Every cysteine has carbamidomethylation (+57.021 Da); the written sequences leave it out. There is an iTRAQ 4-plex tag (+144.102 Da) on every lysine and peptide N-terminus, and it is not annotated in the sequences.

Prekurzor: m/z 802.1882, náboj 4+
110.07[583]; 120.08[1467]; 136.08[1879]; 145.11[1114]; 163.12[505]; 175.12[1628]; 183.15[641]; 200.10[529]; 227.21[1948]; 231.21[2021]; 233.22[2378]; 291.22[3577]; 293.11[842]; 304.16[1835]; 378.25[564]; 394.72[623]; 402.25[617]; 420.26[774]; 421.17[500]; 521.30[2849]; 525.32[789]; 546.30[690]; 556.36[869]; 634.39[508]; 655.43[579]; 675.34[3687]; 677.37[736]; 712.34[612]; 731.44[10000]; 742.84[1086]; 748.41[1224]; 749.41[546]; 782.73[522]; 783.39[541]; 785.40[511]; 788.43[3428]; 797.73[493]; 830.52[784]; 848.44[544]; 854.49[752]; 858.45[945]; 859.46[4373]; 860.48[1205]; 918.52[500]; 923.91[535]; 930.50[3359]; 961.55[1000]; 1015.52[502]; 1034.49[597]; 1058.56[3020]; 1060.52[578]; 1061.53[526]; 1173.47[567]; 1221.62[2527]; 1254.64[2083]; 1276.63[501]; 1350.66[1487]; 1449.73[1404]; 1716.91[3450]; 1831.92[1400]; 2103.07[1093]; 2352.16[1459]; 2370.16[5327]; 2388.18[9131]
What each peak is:
immonium Y	136.08
whole tag	145.11
int. AQ	200.10
y1	291.22
int. YE	293.11
y2-18	402.25
y2	420.26
int. QYE	421.17
y3	521.30
b4	546.30
y4	634.39
b5	675.34
y5	731.44
b6	788.43
y6	830.52
b7	859.46
b8	930.50
y7	961.55
b9	1058.56
b10	1221.62
b11	1350.66
b12	1449.73
Putative IDs:
1) TATQELAAQYEVVLVEGAGGLMVPLTEK (99%)
Molecular formula: C137[13C]6H237N33[15N]2O45S | Bonds covered: 16 of 27 | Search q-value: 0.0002 | Precursor neutral mass: 3204.724 Da

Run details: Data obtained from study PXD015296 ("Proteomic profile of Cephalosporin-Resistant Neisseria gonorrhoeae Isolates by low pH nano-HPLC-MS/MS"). The sample comes from Neisseria gonorrhoeae. The sample: material: cells; medium: GC agar; time: 20 h growth; extract: whole-cell lysate, tryptic peptides; itraq channels: reference strain ATCC 49226 (114) and three cephalosporin-resistant clinical isolates (115, 116, 117). The peptides result from digestion with trypsin. These spectra were measured on Q Exactive.